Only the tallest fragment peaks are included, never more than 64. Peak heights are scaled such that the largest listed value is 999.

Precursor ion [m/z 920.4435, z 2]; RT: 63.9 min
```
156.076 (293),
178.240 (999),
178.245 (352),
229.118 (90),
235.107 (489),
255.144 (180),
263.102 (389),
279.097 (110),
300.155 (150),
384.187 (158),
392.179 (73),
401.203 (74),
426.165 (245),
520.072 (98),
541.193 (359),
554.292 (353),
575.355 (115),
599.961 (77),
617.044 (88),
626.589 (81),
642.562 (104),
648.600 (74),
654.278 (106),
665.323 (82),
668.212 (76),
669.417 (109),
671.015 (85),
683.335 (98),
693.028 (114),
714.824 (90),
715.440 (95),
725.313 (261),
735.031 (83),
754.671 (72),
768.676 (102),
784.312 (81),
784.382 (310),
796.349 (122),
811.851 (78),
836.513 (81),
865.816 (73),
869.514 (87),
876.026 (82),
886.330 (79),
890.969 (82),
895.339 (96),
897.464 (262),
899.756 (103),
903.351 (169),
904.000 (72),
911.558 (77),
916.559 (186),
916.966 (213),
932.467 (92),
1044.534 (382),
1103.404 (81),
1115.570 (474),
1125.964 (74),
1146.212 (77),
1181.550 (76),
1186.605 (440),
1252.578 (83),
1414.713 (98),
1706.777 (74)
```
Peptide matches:
- DFYDLAAFITEGLEVH [high]
Mods: none | Chemical formula: C86H122N18O27 | Explained intensity: 53% | Backbone bonds with an ion: 13 of 15 | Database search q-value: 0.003 | Protein match: Lon protease homolog, mitochondrial (LONP1, P36776) | Species: Homo sapiens | Measured neutral mass: 1838.872 Da | Termini: one end was not made by the enzyme | Order taken from the database: D1-F2, G12-L13
Peak annotations: [(235.11, "a2"), (1115.57, "y10"), (1186.61, "y11"), (263.10, "b2"), (1044.53, "y9"), (541.19, "b4"), (554.29, "y5"), (784.38, "y7"), (156.08, "y1"), (897.46, "y8"), (725.31, "b6"), (426.17, "b3"), (255.14, "y2"), (384.19, "y3"), (300.16, "int DLA"), (796.35, "b7"), (279.10, "int YD"), (654.28, "b5"), (1414.71, "y13"), (683.34, "y6"), (229.12, "int DL"), (665.32, "y6-H2O"), (401.20, "int ITEG"), (392.18, "int YDL")]

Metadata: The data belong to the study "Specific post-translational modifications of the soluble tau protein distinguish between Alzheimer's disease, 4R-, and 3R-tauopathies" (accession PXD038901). Derived from Homo sapiens. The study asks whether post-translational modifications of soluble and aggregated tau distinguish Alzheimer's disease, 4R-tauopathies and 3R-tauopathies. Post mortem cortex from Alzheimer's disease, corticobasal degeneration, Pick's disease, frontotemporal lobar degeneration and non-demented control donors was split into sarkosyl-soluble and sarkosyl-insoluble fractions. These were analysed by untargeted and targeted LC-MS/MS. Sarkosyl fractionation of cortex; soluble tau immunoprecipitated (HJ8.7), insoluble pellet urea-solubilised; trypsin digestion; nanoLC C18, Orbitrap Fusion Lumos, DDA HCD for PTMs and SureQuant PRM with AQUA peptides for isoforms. Protein cleavage by trypsin. The instrument in this experiment was Orbitrap Fusion Lumos; ions were fragmented by HCD.